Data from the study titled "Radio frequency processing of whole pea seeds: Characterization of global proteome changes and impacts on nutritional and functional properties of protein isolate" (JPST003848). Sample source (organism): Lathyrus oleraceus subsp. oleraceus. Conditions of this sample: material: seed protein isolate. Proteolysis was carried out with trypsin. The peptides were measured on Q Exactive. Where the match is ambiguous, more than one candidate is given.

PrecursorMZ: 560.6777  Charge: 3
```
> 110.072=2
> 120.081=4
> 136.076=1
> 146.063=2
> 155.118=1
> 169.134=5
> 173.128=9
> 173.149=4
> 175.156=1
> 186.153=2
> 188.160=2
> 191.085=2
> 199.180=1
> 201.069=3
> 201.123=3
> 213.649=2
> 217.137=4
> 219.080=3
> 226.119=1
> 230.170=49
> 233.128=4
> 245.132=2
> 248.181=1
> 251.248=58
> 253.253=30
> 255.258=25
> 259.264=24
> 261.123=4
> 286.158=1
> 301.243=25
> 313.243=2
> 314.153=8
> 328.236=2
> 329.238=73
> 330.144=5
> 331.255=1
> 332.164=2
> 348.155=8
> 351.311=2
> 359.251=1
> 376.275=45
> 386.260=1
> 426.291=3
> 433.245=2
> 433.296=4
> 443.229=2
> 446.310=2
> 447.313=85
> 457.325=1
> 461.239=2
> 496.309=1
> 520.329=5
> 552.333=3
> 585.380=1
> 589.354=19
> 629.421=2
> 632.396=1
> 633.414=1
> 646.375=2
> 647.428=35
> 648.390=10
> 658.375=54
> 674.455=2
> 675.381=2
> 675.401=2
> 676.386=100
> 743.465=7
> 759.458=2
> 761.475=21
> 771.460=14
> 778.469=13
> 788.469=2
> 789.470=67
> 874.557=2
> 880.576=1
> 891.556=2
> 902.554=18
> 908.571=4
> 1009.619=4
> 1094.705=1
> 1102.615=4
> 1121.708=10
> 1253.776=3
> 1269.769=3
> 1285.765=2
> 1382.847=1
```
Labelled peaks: {"136.08": "imm. Y", "173.13": "internal SI-CO", "191.09": "internal MS-CO", "201.07": "internal MS-H2O", "201.12": "internal SI", "217.14": "internal LM-CO", "219.08": "internal MS", "230.17": "whole tag", "233.13": "internal PY-CO", "245.13": "internal LM", "261.12": "internal PY", "301.24": "a1", "314.15": "internal LMS-H2O", "329.24": "b1", "330.14": "internal PYS-H2O", "332.16": "internal LMS", "348.16": "internal PYS", "359.25": "y1-NH3", "376.28": "y1", "426.29": "b2", "447.31": "y2", "461.24": "internal PYSI", "589.35": "b3", "629.42": "y4-H2O", "647.43": "y4", "648.39": "a4", "658.38": "b4-H2O", "676.39": "b4", "761.48": "a5", "771.46": "b5-H2O", "778.47": "y5", "789.47": "b5", "874.56": "a6", "891.56": "y6", "902.55": "b6", "1102.62": "b8-H2O"}
Proposed sequence: [TMT6plex]-VPYSILMSLAK[TMT6plex] [confident, 99%]
PTMs: a TMT 6/10/11-plex tag on the N-terminus and a TMT 6/10/11-plex tag on K11; Molecular formula: C73[13C]8H136N14[15N]2O19S; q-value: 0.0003; Protein: Water stress and hypersensitive response domain-containing protein (KIW84_045346, A0A9D5AWM0); Residues: 96-106; Taxon: Pisum sativum; Order not fixed by the main ion series: S8-L9